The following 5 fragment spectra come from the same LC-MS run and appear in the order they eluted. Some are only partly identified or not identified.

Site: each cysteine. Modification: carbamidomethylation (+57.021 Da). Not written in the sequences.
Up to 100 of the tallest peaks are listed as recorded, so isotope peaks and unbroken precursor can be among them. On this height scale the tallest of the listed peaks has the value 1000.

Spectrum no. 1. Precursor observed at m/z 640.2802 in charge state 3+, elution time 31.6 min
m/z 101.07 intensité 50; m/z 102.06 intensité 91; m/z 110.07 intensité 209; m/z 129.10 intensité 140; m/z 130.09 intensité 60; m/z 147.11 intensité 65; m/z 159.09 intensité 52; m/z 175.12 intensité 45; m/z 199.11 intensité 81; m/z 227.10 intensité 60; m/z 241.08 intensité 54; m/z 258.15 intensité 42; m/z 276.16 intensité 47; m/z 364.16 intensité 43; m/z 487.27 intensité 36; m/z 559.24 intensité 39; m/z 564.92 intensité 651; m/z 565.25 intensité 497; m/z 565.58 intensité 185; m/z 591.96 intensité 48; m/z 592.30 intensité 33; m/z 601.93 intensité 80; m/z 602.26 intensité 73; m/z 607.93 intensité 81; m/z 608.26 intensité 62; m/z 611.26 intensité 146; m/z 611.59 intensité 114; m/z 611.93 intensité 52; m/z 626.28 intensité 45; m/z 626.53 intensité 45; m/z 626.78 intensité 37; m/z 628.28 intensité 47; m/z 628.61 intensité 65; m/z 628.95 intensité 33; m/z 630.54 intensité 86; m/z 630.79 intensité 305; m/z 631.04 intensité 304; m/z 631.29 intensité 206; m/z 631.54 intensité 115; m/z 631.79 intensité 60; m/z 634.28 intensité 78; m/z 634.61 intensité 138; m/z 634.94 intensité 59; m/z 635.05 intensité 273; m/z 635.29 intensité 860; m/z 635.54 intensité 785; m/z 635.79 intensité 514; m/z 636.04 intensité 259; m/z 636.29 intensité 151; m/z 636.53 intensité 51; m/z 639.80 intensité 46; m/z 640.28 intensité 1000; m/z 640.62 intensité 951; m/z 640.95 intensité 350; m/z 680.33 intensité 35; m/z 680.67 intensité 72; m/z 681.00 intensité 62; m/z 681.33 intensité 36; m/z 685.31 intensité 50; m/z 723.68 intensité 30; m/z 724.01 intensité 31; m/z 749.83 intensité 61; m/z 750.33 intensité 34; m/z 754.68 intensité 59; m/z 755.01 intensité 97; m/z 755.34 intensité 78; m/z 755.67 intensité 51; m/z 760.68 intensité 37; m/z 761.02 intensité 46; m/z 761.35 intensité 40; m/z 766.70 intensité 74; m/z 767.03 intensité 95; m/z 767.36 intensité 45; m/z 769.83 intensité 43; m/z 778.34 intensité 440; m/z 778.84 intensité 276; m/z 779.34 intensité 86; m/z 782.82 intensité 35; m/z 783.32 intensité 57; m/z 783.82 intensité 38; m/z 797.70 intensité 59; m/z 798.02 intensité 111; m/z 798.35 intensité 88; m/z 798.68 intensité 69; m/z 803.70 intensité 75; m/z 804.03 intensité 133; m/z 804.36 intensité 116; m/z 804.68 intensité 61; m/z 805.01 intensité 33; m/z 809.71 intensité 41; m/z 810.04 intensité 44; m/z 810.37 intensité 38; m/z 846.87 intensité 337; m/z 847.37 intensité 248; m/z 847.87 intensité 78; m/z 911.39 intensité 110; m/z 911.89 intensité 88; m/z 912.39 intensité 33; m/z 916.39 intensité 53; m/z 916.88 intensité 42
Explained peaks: 175.12 y1, 685.31 y10++, 749.83 y11++, 778.34 y12++, 846.87 y13++, 564.92 y13+++, 911.39 y14++, 607.93 y14+++, 227.10 b2, 364.16 b3, 769.83 y12-NH3++, 199.11 a2, 634.28 prec-H2O+++, 634.61 prec-NH3+++, 640.28 prec+++, 101.07 immonium Q, 102.06 immonium E, 110.07 immonium H, 565.25 y13+++ isotope, 565.58 y13+++ 2nd isotope, 608.26 y14+++ isotope, 634.94 prec-NH3+++ isotope, 640.62 prec+++ isotope, 640.95 prec+++ 2nd isotope, 778.84 y12++ isotope, 779.34 y12++ 2nd isotope, 847.37 y13++ isotope, 847.87 y13++ 2nd isotope, 911.89 y14++ isotope, 912.39 y14++ 2nd isotope
Sequences that fit: {"PEHGEQQHEEEERER": "firm, 99%"}
Elemental formula: C76H115N27O32; Matched intensity: 47%

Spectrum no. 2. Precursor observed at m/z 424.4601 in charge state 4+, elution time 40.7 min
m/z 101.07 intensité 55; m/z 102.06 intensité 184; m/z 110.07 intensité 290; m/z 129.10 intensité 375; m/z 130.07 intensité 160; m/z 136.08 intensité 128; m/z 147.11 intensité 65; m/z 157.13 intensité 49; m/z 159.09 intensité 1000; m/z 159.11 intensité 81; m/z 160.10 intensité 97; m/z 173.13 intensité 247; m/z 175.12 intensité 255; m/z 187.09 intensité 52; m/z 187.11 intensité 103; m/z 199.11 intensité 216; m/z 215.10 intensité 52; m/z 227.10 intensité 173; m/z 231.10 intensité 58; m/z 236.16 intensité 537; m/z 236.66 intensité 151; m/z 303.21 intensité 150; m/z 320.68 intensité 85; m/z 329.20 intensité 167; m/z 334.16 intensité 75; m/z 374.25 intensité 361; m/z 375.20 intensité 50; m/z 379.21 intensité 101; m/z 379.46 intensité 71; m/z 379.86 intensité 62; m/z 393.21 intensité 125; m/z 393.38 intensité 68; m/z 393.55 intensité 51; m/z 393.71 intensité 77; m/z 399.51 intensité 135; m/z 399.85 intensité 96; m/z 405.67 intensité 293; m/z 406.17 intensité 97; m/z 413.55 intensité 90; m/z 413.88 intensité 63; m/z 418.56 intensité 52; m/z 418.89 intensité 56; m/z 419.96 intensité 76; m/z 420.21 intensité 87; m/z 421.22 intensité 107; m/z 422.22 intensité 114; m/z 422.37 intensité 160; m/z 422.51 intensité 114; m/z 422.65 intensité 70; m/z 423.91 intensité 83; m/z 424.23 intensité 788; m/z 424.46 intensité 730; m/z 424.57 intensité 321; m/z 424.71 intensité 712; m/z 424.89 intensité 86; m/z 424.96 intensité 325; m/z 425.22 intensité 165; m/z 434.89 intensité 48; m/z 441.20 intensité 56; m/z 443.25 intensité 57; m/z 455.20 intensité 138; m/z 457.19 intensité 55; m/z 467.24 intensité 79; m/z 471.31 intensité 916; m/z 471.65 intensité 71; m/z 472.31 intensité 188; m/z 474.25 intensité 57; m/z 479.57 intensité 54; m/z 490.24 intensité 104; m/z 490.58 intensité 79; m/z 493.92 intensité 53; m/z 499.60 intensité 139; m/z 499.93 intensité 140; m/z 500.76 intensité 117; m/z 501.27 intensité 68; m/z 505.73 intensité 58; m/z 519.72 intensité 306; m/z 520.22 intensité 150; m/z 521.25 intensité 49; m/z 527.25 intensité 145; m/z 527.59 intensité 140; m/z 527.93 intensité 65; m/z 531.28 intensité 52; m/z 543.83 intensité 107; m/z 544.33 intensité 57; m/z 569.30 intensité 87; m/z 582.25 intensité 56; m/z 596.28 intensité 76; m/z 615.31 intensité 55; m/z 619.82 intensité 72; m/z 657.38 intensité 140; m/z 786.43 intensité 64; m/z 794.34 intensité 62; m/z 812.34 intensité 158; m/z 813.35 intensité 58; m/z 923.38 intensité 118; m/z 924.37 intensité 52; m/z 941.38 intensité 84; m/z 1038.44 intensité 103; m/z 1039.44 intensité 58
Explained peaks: 175.12 y1, 303.21 y2, 374.25 y3, 471.31 y4, 236.16 y4++, 657.38 y5, 329.20 y5++, 786.43 y6, 443.25 y7++, 500.76 y8++, 569.30 y9++, 379.86 y9+++, 619.82 y10++, 413.55 y10+++, 490.24 y12+++, 227.10 b2, 457.19 b4, 405.67 b7++, 455.20 b8++, 1038.44 b9, 519.72 b9++, 320.68 y5-NH3++, 199.11 a2, 419.96 prec-H2O++++, 420.21 prec-NH3++++, 424.46 prec++++, 187.11 int(DV-CO), 215.10 int(DV), 231.10 int(ET), 102.06 immonium E, 110.07 immonium H, 159.09 immonium W, 160.10 immonium W isotope, 236.66 y4++ isotope, 406.17 b7++ isotope, 413.88 y10+++ isotope, 424.71 prec++++ isotope, 472.31 y4 isotope, 501.27 y8++ isotope, 520.22 b9++ isotope, 1039.44 b9 isotope
Sequences that fit: {"PETETHDVEWPAKR": "firm, 99%"}
Elemental formula: C74H111N21O25; Matched intensity: 57%

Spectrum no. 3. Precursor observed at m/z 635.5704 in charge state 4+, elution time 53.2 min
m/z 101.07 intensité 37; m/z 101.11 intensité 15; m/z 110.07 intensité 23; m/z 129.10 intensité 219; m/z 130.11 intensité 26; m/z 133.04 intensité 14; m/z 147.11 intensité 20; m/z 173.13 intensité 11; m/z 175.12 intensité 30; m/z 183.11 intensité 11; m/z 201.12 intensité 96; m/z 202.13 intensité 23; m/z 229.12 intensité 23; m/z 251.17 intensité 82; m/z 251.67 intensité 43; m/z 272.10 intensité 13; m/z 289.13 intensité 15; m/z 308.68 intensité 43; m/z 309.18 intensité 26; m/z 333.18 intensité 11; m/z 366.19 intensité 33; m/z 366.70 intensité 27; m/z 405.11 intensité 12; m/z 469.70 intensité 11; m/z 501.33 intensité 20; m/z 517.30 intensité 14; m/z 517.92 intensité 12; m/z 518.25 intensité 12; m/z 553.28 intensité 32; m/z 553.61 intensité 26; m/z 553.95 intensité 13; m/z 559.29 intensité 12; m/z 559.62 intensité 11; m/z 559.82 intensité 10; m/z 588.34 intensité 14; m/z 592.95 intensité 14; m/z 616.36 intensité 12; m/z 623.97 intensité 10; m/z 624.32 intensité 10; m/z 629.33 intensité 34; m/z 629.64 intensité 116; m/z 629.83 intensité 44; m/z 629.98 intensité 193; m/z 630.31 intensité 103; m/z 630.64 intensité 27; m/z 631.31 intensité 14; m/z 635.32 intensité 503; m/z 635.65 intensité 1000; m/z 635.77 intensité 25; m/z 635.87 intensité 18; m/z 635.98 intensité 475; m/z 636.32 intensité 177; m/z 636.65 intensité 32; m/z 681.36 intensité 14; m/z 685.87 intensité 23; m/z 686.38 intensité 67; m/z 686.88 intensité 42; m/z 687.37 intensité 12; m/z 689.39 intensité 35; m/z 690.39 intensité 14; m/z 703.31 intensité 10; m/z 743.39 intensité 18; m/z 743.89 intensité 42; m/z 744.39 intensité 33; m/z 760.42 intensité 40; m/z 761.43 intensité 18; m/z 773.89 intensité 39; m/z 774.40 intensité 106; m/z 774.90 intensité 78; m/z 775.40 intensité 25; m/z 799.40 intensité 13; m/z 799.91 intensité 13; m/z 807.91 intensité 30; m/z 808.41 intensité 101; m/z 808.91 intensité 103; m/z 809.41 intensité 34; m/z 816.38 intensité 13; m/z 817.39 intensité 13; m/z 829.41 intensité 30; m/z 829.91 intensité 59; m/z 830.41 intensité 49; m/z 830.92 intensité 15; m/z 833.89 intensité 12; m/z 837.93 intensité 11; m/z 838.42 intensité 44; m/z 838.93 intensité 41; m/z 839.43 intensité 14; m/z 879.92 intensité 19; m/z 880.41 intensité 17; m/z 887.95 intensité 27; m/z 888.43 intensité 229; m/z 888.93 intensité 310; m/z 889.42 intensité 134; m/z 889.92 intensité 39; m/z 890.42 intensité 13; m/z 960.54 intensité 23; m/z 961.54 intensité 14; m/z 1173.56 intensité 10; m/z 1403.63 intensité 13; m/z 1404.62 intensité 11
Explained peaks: 147.11 y1, 333.18 y3, 517.30 y5, 588.34 y6, 689.39 y7, 760.42 y8, 960.54 y10, 469.70 b8++, 833.89 b15++, 129.10 y1-H2O, 743.39 y8-NH3, 101.07 immonium Q, 101.11 immonium K, 110.07 immonium H, 130.11 y1-H2O isotope, 690.39 y7 isotope, 761.43 y8 isotope, 961.54 y10 isotope
Sequences that fit: {"HQEEN(+0.98)KGNDKPSTISLATAAIADK": "tentative, 45%", "HQEENKGN(+0.98)DKPSTISLATAAIADK": "tentative, 40%"}

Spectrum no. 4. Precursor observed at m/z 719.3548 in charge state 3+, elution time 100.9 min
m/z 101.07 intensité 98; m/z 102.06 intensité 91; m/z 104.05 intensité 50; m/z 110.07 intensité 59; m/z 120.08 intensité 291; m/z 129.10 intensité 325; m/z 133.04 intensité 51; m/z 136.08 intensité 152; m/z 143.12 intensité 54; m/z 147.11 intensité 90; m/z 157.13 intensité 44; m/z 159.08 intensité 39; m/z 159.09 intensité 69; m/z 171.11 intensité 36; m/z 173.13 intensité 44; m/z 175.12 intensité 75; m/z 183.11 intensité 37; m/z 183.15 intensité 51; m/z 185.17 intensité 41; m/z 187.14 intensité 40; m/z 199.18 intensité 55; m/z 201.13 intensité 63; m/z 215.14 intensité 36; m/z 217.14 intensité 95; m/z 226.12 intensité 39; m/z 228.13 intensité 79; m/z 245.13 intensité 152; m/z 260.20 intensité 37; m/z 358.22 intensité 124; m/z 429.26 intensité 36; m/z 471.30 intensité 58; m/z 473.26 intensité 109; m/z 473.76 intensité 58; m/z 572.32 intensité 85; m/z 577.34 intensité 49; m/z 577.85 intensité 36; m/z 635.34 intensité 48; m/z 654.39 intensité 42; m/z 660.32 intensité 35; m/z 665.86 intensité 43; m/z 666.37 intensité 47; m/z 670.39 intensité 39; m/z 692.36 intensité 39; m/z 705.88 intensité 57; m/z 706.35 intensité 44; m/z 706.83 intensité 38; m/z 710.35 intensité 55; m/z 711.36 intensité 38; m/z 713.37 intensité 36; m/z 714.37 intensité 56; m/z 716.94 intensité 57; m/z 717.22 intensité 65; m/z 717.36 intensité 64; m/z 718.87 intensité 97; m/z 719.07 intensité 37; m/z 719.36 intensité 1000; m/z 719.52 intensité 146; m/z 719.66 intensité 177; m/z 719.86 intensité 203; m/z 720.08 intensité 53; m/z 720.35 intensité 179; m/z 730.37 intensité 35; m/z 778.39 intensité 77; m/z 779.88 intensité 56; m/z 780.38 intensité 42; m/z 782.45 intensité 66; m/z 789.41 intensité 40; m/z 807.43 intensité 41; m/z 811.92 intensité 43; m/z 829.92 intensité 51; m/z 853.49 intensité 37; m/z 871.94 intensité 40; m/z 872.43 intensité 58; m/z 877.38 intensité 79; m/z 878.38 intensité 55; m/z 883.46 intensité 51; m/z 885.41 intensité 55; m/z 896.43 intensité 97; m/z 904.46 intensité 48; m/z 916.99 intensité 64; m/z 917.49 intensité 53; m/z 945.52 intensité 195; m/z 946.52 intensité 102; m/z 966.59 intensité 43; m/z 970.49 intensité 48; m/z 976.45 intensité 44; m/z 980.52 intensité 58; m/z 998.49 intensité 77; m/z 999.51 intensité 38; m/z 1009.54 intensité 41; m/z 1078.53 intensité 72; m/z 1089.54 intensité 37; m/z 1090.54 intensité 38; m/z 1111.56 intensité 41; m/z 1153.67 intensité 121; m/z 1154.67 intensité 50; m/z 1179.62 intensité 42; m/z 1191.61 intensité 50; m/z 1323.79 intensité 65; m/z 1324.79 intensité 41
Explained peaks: 147.11 y1, 660.32 y6, 717.36 y7, 877.38 y8, 976.45 y9, 1089.54 y10, 171.11 b2, 1179.62 b12, 129.10 y1-H2O, 143.12 a2, 104.05 immonium M, 133.04 immonium C(cam), 878.38 y8 isotope, 1090.54 y10 isotope
Sequences that fit: {"GLPGPSDDTLILVCGPPGMMK selected as M+1": "fair, 80%"}

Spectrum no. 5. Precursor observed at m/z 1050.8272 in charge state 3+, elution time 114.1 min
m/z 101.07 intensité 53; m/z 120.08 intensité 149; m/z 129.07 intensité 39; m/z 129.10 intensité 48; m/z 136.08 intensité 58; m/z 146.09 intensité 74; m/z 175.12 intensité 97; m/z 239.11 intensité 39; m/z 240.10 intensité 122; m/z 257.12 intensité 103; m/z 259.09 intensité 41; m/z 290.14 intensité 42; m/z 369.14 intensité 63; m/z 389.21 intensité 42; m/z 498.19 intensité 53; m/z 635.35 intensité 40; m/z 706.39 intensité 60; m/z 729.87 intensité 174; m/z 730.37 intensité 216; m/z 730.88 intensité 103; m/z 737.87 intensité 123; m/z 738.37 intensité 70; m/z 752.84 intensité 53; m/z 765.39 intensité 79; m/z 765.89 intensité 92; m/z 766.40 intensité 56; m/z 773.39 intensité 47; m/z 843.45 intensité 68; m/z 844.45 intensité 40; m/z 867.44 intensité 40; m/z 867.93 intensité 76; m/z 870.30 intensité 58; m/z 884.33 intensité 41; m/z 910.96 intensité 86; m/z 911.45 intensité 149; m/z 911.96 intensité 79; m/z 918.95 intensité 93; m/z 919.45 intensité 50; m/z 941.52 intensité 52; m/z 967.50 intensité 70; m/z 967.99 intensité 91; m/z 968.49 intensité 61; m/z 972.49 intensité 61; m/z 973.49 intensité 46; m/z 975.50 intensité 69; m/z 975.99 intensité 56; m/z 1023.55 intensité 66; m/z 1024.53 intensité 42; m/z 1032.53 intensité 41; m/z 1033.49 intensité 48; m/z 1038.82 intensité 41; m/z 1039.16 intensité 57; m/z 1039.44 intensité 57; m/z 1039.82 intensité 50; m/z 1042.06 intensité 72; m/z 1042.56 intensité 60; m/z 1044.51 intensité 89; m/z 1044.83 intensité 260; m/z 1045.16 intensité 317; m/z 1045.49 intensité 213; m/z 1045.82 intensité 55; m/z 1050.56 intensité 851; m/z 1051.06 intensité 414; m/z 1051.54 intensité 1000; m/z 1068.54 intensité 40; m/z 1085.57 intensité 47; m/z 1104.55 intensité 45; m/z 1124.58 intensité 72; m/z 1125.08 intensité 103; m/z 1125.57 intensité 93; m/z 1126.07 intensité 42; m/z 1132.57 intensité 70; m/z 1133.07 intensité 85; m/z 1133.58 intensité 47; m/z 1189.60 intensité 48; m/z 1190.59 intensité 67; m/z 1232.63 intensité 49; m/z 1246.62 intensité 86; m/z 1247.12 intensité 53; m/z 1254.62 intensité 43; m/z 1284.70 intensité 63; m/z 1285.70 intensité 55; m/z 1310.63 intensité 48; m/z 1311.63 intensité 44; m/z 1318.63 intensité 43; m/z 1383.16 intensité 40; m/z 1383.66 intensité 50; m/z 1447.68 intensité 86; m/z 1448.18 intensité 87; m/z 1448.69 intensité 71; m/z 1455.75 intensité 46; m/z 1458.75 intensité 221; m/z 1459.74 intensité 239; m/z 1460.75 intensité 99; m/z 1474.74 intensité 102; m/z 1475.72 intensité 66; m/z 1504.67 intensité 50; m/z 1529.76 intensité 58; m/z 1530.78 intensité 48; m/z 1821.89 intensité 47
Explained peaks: 175.12 y1, 290.14 y2, 389.21 y3, 635.35 y5, 706.39 y6, 843.45 y7, 972.49 y8, 1085.57 y9, 1232.63 y10, 1474.74 y12, 737.87 y12++, 773.39 y13++, 918.95 y16++, 975.50 y17++, 1132.57 y21++, 1318.63 y24++, 1383.16 y25++, 1447.68 y26++, 257.12 b2, 1068.54 y9-NH3, 239.11 b2-H2O, 240.10 b2-NH3, 369.14 b3-NH3, 498.19 b4-NH3, 870.30 b7-NH3, 101.07 a1, 1044.83 prec-H2O+++, 120.08 immonium F, 738.37 y12++ isotope, 844.45 y7 isotope, 919.45 y16++ isotope, 973.49 y8 isotope, 1045.16 prec-H2O+++ isotope, 1045.49 prec-H2O+++ 2nd isotope, 1045.82 prec-H2O+++ 3rd isotope, 1133.07 y21++ isotope, 1133.58 y21++ 2nd isotope, 1383.66 y25++ isotope, 1448.18 y26++ isotope, 1448.69 y26++ 2nd isotope
Sequences that fit: {"QQEEENEGGSILSGFAP(+15.99)EFLEHAFVVDR": "tentative, 50%"}

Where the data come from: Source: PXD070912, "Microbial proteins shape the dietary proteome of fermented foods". Metaproteomic survey of 17 fermented foods, each analysed in triplicate, to measure how much microbial protein contributes to the food proteome. This subset holds three tempeh runs. Recorded for this sample: material: tempeh; extract: SDS lysate, S-Trap tryptic peptides. The proteins underwent trypsin digestion. Spectra were acquired by HCD fragmentation; the instrument was Orbitrap Exploris 480.